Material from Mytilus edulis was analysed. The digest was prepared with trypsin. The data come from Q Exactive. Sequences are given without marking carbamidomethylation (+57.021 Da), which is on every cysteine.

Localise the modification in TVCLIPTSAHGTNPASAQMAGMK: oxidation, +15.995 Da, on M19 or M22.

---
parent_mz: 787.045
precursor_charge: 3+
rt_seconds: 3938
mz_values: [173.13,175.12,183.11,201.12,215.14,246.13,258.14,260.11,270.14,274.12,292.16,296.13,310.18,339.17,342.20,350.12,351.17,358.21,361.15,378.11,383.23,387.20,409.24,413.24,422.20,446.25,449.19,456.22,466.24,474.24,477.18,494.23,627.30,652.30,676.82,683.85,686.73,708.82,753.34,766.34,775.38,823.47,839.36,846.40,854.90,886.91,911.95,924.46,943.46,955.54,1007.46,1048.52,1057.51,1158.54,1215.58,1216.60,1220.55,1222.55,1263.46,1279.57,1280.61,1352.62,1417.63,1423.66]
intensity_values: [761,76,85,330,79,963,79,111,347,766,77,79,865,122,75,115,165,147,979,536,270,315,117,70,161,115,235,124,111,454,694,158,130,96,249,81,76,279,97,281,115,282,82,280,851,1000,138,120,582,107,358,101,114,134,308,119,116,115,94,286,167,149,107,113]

Ion evidence (y3 at 351.17 and y4 at 422.20) fits M22, not M19. Result: site M22, TVCLIPTSAHGTNPASAQMAGM[Oxidation]K.

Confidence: 99%
Fragment matches:
m/z 351.17: y3
m/z 422.20: y4
m/z 839.36: y8
m/z 1007.46: y10
m/z 1222.55: y12
m/z 1279.57: y13
m/z 708.82: y14++
m/z 886.91: y18++
m/z 201.12: b2
m/z 361.15: b3
m/z 474.24: b4
m/z 358.21: y4-CH4SO
m/z 775.38: y8-CH4SO
m/z 943.46: y10-CH4SO
m/z 1057.51: y11-CH4SO
m/z 1215.58: y13-CH4SO
m/z 676.82: y14-CH4SO++
m/z 1423.66: y15-CH4SO
m/z 854.90: y18-CH4SO++
m/z 183.11: b2-H2O
m/z 456.22: b4-H2O
m/z 173.13: a2
m/z 260.11: MAG internal
m/z 296.13: SAH internal
m/z 387.20: CLI internal
m/z 494.23: PTSAH internal